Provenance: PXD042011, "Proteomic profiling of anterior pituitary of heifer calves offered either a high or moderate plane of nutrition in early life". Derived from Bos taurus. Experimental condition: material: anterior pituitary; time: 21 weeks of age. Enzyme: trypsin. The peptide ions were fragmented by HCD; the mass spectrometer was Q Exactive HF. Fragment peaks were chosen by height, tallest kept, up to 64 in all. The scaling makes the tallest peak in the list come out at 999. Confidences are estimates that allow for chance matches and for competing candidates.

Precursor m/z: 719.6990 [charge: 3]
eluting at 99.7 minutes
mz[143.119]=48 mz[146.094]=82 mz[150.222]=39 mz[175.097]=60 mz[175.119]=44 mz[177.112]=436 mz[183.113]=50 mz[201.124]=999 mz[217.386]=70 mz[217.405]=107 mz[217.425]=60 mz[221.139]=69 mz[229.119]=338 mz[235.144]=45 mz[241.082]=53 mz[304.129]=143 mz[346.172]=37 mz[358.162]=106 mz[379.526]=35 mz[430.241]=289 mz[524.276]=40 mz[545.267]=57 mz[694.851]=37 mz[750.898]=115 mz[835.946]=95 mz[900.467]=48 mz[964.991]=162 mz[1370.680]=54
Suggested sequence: DLEEGILALMRELEDGTPR, probability 90%
Modified residues: none | Calculated mass: 2156.0783 Da | Error: -1.5 ppm | Explained intensity: 62% | Bonds covered: 8 of 18 | Observed mass: 2156.075 Da | Order not shown by the fragments: D1-L2, G5-I6, L7-E12, L13-E14, G16-P18
What each peak is: y(1)+ 175.119; y(4)+ 430.241; y(5)+ 545.267; y(13)++ 750.898; y(15)++ 835.946; y(16)++ 900.467; y(17)++ 964.991; b(2)+ 229.119; b(3)+ 358.162; b(12)+ 1370.680; a(2)+ 201.124